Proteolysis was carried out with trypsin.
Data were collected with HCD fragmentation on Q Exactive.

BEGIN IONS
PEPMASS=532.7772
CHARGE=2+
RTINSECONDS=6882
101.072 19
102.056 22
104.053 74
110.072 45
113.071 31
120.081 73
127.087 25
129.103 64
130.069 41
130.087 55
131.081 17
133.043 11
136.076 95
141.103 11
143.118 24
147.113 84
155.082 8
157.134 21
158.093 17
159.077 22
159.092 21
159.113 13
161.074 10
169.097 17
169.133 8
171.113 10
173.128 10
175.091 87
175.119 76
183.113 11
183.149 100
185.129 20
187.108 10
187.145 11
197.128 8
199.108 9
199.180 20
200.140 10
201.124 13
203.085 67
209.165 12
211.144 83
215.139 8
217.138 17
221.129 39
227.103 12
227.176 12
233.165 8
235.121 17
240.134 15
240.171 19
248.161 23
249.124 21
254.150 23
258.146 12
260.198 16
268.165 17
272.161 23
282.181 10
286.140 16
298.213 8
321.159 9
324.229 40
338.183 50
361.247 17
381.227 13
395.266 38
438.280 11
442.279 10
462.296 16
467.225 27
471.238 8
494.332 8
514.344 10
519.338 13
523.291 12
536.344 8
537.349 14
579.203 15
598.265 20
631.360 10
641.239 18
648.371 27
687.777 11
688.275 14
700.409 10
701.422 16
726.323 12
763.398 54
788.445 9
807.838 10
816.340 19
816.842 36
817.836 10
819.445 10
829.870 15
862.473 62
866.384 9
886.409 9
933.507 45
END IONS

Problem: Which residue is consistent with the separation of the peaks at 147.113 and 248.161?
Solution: Gap: 101.048 | Match: threonine (T) | Residue mass: 101.048

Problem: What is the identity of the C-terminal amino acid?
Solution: Lysine, K.

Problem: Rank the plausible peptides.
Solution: MAVDWTLTK
Confidence in the match: confident, 99%
Next best: none close

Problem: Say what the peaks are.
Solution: y1 at 147.113 | y2 at 248.161 | y3 at 361.247 | y4 at 462.296 | y5 at 648.371 | y6 at 763.398 | y7 at 862.473 | y8 at 933.507 | b2 at 203.085 | y1-H2O at 129.103 | y1-NH3 at 130.087 | a2 at 175.091 | internal AVD at 286.140 | immonium M at 104.053 | immonium W at 159.092

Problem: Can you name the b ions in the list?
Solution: b2.

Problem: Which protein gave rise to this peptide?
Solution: Endoplasmic reticulum transmembrane helix translocase (ATP13A1, A0A8V0XGA8, Gallus gallus), residues 639 to 647.